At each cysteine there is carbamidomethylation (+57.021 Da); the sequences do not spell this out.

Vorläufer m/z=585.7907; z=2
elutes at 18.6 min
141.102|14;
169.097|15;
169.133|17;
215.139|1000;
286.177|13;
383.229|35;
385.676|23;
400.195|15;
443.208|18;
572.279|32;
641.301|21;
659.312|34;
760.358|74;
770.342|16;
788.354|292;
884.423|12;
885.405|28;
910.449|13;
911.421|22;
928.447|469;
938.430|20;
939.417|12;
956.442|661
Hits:
1. RGGETASEPAPV (confidence 99%)
Modifications: none; Molecular formula: C48H79N15O19; Error: -0.7 ppm; Explained intensity: 98%; Cleavages seen: 6 of 11; Protein match: Large ribosomal subunit protein uL15c (RPL15, P31165); Protein positions: 247-258; Species: Pisum sativum; Observed mass: 1169.567 Da; Residues whose order the peaks leave open: R1-E4, T5-A6, P11-V12
Assigned peaks: 141.102 (int PA-28); 169.097 (int PA); 215.139 (y2); 286.177 (y3); 383.229 (y4); 385.676 (b8-18^2+); 400.195 (b4); 443.208 (b9^2+); 572.279 (b6); 641.301 (b7-18); 659.312 (b7); 760.358 (a8); 770.342 (b8-18); 788.354 (b8); 885.405 (b9); 928.447 (a10); 938.430 (b10-18); 939.417 (b10-17); 956.442 (b10)

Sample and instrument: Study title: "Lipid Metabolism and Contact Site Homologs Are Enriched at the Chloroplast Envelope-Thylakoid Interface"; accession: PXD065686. Sample species: Lathyrus oleraceus. Recorded for this sample: material: chloroplast membrane fraction; extract: sucrose gradient membrane fraction, in-gel tryptic digest. Peptides were generated by digestion with trypsin. These spectra were measured on Orbitrap Eclipse.